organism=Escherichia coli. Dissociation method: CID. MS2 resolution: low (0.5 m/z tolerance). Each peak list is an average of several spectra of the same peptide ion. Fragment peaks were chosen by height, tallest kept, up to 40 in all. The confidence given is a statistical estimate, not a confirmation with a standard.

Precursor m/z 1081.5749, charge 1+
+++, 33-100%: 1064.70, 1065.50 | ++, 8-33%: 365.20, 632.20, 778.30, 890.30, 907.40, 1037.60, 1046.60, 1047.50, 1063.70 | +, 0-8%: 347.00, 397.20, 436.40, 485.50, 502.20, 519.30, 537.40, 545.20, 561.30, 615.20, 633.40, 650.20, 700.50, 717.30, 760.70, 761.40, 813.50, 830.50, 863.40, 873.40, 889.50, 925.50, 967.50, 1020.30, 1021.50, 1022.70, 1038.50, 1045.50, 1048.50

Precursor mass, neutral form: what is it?
Neutral mass = 1 × (m/z − 1.00728) = 1080.568 Da.

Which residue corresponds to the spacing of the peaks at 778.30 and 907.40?
Peak-to-peak difference 129.10; matches glutamate (E), residue mass 129.04.

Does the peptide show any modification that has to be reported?
None to report.

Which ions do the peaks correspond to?
| m/z | ion |
|---|---|
| 365.20 | b3 |
| 519.30 | b5-H2O |
| 632.20 | b6-H2O |
| 778.30 | b7 |
| 889.50 | b8-H2O |
| 907.40 | b8 |
| 1063.70 | precursor-H2O |
| 1064.70 | precursor-NH3 |

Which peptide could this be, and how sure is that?
NHIATLQER, firm, 99%

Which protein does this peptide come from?
Xaa-Pro dipeptidase (pepQ, P21165), residues 10 to 18.

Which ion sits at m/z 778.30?
m/z 778.30 corresponds to b7, i.e. the first 7 residues (NHIATLQ), charge 1+.